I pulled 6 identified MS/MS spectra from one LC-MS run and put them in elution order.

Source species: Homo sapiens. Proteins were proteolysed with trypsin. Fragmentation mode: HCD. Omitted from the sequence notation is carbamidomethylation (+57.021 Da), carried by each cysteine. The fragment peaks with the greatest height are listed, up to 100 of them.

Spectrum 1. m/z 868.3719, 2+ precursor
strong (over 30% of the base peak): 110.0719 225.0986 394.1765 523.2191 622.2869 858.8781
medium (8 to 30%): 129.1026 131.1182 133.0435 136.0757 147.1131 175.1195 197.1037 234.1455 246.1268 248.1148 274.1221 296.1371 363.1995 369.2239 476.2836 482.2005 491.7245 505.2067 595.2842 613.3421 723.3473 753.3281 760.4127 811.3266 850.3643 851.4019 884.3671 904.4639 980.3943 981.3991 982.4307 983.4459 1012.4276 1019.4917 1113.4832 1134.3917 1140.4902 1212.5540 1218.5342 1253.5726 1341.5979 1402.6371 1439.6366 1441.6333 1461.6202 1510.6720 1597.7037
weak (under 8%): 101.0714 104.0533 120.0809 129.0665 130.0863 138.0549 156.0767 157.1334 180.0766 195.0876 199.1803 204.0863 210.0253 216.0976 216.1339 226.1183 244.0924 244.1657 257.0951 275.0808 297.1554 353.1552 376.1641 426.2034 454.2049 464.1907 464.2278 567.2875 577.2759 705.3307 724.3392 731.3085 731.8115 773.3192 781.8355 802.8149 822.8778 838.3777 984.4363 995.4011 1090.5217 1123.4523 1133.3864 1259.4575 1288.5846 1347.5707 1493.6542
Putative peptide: HSAGELQQMMVECSK as its M+1 isotope
Reliability: highly likely
Mods: only the fixed ones; Explained intensity: 60%; Bonds covered: 14 of 14
Peaks accounted for: 147.1131 (y1), 234.1455 (y2), 394.1765 (y3), 523.2191 (y4), 622.2869 (y5), 753.3281 (y6), 884.3671 (y7), 1012.4276 (y8), 1140.4902 (y9), 1253.5726 (y10), 1439.6366 (y12), 1510.6720 (y13), 1597.7037 (y14), 225.0986 (b2), 296.1371 (b3), 353.1552 (b4), 482.2005 (b5), 595.2842 (b6), 723.3473 (b7), 851.4019 (b8), 426.2034 (b8++), 491.7245 (b9++), 1113.4832 (b10), 1212.5540 (b11), 1341.5979 (b12), 129.1026 (y1-H2O), 130.0863 (y1-NH3), 216.1339 (y2-H2O), 376.1641 (y3-H2O), 505.2067 (y4-H2O), 995.4011 (y8-NH3), 1123.4523 (y9-NH3), 1493.6542 (y13-NH3), 464.1907 (b5-H2O), 577.2759 (b6-H2O), 705.3307 (b7-H2O), 197.1037 (a2), 454.2049 (a5), 567.2875 (a6), 858.8781 (precursor-H2O++), 129.0665 (int AG), 216.0976 (int SAG), 101.0714 (imm. Q), 104.0533 (imm. M), 110.0719 (imm. H), 133.0435 (imm. C(cam))

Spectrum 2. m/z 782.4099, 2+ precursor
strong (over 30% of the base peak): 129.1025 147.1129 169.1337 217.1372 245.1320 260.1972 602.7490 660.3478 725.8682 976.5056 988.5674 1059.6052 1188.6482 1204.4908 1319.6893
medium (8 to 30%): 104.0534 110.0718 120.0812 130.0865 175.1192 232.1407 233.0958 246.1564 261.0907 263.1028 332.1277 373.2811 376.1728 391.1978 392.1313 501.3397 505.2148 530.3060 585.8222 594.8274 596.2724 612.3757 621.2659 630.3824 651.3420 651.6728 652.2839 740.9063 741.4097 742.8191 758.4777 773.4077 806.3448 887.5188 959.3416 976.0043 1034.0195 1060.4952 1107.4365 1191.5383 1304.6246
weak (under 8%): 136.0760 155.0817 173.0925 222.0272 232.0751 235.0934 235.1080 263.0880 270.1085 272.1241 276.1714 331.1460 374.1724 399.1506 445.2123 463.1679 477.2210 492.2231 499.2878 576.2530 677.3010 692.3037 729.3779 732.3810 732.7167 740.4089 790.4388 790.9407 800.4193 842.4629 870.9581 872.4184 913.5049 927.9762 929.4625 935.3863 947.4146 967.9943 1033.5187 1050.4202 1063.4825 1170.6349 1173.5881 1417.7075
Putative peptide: LMMEATEKEQLIK
Reliability: almost certain
Mods: none; Explained intensity: 61%; Bonds covered: 12 of 12
Peaks accounted for: 147.1129 (y1), 260.1972 (y2), 373.2811 (y3), 501.3397 (y4), 630.3824 (y5), 758.4777 (y6), 887.5188 (y7), 988.5674 (y8), 1059.6052 (y9), 530.3060 (y9++), 1188.6482 (y10), 594.8274 (y10++), 1319.6893 (y11), 660.3478 (y11++), 725.8682 (y12++), 245.1320 (b2), 376.1728 (b3), 505.2148 (b4), 576.2530 (b5), 677.3010 (b6), 806.3448 (b7), 1063.4825 (b9), 1191.5383 (b10), 596.2724 (b10++), 1304.6246 (b11), 1417.7075 (b12), 129.1025 (y1-H2O), 130.0865 (y1-NH3), 612.3757 (y5-H2O), 1170.6349 (y10-H2O), 585.8222 (y10-H2O++), 651.3420 (y11-H2O++), 217.1372 (a2), 477.2210 (a4), 773.4077 (precursor-H2O++), 155.0817 (int AT-H2O), 173.0925 (int AT), 233.0958 (int ME-CO), 235.0934 (int MM-CO), 261.0907 (int ME), 263.0880 (int MM), 332.1277 (int MEA), 392.1313 (int MME), 463.1679 (int MMEA), 499.2878 (int KEQL), 104.0534 (imm. M)

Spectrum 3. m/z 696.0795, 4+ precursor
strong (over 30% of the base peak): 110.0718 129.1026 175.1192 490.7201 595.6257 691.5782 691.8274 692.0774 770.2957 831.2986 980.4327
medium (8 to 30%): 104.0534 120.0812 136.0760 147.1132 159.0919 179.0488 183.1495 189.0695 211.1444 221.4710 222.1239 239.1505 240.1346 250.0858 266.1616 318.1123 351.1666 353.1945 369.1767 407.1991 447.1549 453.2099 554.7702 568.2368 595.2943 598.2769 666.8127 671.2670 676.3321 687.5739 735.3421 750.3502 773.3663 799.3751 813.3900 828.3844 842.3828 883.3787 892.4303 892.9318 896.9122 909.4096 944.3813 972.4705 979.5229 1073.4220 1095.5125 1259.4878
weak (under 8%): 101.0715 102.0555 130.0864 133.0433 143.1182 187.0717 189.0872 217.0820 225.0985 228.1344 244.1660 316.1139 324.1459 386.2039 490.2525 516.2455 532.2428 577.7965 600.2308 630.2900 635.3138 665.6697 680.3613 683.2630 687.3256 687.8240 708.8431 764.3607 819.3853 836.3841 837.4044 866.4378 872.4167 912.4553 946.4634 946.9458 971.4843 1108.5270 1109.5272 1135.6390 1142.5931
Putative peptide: QKEFDELVHWHSHKPLSDDYDR
Reliability: almost certain
Mods: none; Explained intensity: 61%; Bonds covered: 15 of 21
Peaks accounted for: 175.1192 (y1), 453.2099 (y3), 568.2368 (y4), 683.2630 (y5), 770.2957 (y6), 883.3787 (y7), 980.4327 (y8), 490.7201 (y8++), 1108.5270 (y9), 554.7702 (y9++), 666.8127 (y11++), 735.3421 (y12++), 828.3844 (y13++), 896.9122 (y14++), 598.2769 (y14+++), 750.3502 (y18+++), 799.3751 (y19+++), 842.3828 (y20+++), 386.2039 (b3), 239.1505 (b2-H2O), 240.1346 (b2-NH3), 369.1767 (b3-NH3), 516.2455 (b4-NH3), 630.2900 (b5-H2O), 872.4167 (b7-H2O), 971.4843 (b8-H2O), 972.4705 (b8-NH3), 1109.5272 (b9-NH3), 892.4303 (b14-H2O++), 892.9318 (b14-NH3++), 101.0715 (a1), 691.5782 (precursor-H2O++++), 691.8274 (precursor-NH3++++), 183.1495 (int PL-CO), 211.1444 (int PL), 225.0985 (int HS), 266.1616 (int HK), 324.1459 (int HW), 353.1945 (int SHK), 490.2525 (int HSHK), 102.0555 (imm. E), 110.0718 (imm. H), 120.0812 (imm. F), 136.0760 (imm. Y), 159.0919 (imm. W), 692.0774 (precursor-NH3++++ iso1)

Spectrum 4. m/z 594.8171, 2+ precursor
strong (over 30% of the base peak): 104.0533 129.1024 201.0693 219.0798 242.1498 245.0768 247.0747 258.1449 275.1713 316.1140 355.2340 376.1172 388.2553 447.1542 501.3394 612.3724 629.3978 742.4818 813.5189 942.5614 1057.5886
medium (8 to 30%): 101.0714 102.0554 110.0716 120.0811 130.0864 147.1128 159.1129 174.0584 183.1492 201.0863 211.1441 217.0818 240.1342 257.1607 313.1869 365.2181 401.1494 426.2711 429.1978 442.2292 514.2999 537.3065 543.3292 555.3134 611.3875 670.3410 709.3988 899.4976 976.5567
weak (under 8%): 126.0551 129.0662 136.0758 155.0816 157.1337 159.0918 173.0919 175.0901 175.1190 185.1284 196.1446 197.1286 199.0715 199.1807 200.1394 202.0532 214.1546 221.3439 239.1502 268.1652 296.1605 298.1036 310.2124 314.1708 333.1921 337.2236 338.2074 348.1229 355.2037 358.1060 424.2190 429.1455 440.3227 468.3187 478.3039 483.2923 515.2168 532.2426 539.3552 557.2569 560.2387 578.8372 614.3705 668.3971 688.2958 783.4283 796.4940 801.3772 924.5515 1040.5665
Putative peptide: MDEAIQLIQK
Reliability: almost certain
Mods: none; Explained intensity: 73%; Bonds covered: 9 of 9
Peaks accounted for: 147.1128 (y1), 275.1713 (y2), 388.2553 (y3), 501.3394 (y4), 629.3978 (y5), 742.4818 (y6), 813.5189 (y7), 942.5614 (y8), 1057.5886 (y9), 247.0747 (b2), 376.1172 (b3), 447.1542 (b4), 560.2387 (b5), 688.2958 (b6), 801.3772 (b7), 129.1024 (y1-H2O), 130.0864 (y1-NH3), 257.1607 (y2-H2O), 258.1449 (y2-NH3), 612.3724 (y5-NH3), 796.4940 (y7-NH3), 924.5515 (y8-H2O), 1040.5665 (y9-NH3), 358.1060 (b3-H2O), 429.1455 (b4-H2O), 219.0798 (a2), 348.1229 (a3), 532.2426 (a5), 157.1337 (int AI-CO), 173.0919 (int EA-CO), 185.1284 (int AI), 201.0863 (int EA), 214.1546 (int IQ-CO), 217.0818 (int DE-CO), 242.1498 (int IQ), 245.0768 (int DE), 296.1605 (int EAI-H2O), 298.1036 (int DEA-H2O), 313.1869 (int AIQ), 314.1708 (int EAI), 316.1140 (int DEA), 355.2340 (int IQL), 426.2711 (int AIQL), 429.1978 (int DEAI), 442.2292 (int EAIQ), 468.3187 (int IQLI), 483.2923 (int QLIQ), 101.0714 (imm. Q), 102.0554 (imm. E), 104.0533 (imm. M)

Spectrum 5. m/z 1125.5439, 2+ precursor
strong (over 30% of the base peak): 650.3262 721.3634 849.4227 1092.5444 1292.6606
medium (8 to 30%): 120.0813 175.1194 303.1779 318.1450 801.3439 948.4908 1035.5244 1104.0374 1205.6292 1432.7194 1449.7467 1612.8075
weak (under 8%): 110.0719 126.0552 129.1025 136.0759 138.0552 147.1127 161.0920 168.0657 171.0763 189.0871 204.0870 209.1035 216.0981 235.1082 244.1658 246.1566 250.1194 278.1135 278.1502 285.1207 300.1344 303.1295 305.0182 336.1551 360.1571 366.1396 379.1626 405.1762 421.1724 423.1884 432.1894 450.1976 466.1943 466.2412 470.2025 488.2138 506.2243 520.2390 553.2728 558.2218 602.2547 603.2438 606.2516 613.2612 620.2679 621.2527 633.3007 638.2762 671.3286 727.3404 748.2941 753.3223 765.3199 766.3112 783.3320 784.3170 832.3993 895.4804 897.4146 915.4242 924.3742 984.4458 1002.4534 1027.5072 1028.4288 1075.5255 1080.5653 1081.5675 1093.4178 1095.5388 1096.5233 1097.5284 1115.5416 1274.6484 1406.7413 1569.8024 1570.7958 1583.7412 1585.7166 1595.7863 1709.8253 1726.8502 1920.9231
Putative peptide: STFSTNYR[Deamidated]SLGSVQAPSYGAR
Reliability: almost certain
Mods: citrullination on R8; Explained intensity: 80%; Bonds covered: 19 of 20
Peaks accounted for: 175.1194 (y1), 246.1566 (y2), 303.1779 (y3), 466.2412 (y4), 553.2728 (y5), 650.3262 (y6), 721.3634 (y7), 849.4227 (y8), 948.4908 (y9), 1035.5244 (y10), 1092.5444 (y11), 1205.6292 (y12), 1292.6606 (y13), 1449.7467 (y14), 1612.8075 (y15), 1726.8502 (y16), 189.0871 (b2), 336.1551 (b3), 423.1884 (b4), 638.2762 (b6), 801.3439 (b7), 633.3007 (y6-NH3), 832.3993 (y8-NH3), 1075.5255 (y11-NH3), 1274.6484 (y13-H2O), 1432.7194 (y14-NH3), 1595.7863 (y15-NH3), 1709.8253 (y16-NH3), 171.0763 (b2-H2O), 318.1450 (b3-H2O), 405.1762 (b4-H2O), 506.2243 (b5-H2O), 620.2679 (b6-H2O), 621.2527 (b6-NH3), 783.3320 (b7-H2O), 784.3170 (b7-NH3), 1028.4288 (b9-NH3), 1583.7412 (b15-NH3), 161.0920 (a2), 216.0981 (int TN), 235.1082 (int FS), 250.1194 (int NY-CO), 278.1135 (int NY), 285.1207 (int STN-H2O), 303.1295 (int STN), 379.1626 (int TNY), 450.1976 (int FSTN), 466.1943 (int STNY), 120.0813 (imm. F), 136.0759 (imm. Y)

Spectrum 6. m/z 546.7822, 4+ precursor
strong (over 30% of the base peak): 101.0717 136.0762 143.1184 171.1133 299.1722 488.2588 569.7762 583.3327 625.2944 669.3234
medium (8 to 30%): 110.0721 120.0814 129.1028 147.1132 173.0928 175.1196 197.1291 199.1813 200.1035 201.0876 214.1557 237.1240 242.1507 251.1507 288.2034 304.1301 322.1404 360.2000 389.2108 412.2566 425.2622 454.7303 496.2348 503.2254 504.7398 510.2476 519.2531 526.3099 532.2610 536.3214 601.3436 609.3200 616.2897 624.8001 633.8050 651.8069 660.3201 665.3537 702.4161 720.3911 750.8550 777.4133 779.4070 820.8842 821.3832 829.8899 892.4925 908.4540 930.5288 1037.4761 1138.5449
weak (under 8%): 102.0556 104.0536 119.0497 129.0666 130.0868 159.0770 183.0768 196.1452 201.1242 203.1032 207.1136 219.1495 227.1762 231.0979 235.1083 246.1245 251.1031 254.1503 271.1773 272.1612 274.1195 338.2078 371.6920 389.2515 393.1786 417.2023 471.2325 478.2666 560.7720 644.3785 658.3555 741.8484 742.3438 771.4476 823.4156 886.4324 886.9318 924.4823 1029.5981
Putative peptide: GLQIIGTYAQTEMGHGTHLR as its M+1 isotope
Reliability: highly likely
Mods: none; Explained intensity: 68%; Bonds covered: 17 of 19
Peaks accounted for: 175.1196 (y1), 288.2034 (y2), 425.2622 (y3), 526.3099 (y4), 583.3327 (y5), 720.3911 (y6), 777.4133 (y7), 389.2108 (y7++), 908.4540 (y8), 454.7303 (y8++), 519.2531 (y9++), 1138.5449 (y10), 569.7762 (y10++), 633.8050 (y11++), 669.3234 (y12++), 750.8550 (y13++), 829.8899 (y15++), 886.4324 (y16++), 171.1133 (b2), 299.1722 (b3), 412.2566 (b4), 510.2476 (y9-H2O++), 560.7720 (y10-H2O++), 624.8001 (y11-H2O++), 625.2944 (y11-NH3++), 660.3201 (y12-H2O++), 741.8484 (y13-H2O++), 742.3438 (y13-NH3++), 821.3832 (y15-NH3++), 820.8842 (b16-NH3++), 143.1184 (a2), 271.1773 (a3), 159.0770 (int GT), 199.1813 (int II-CO), 200.1035 (int AQ), 203.1032 (int TE-CO), 207.1136 (int YA-CO), 214.1557 (int LQ-CO), 227.1762 (int II), 231.0979 (int TE), 235.1083 (int YA), 242.1507 (int LQ), 251.1507 (int HL), 254.1503 (int IGT-H2O), 272.1612 (int IGT), 304.1301 (int GTY-H2O), 322.1404 (int GTY), 393.1786 (int GTYA), 101.0717 (imm. Q), 102.0556 (imm. E), 104.0536 (imm. M), 110.0721 (imm. H), 136.0762 (imm. Y), 886.9318 (y16++ iso1)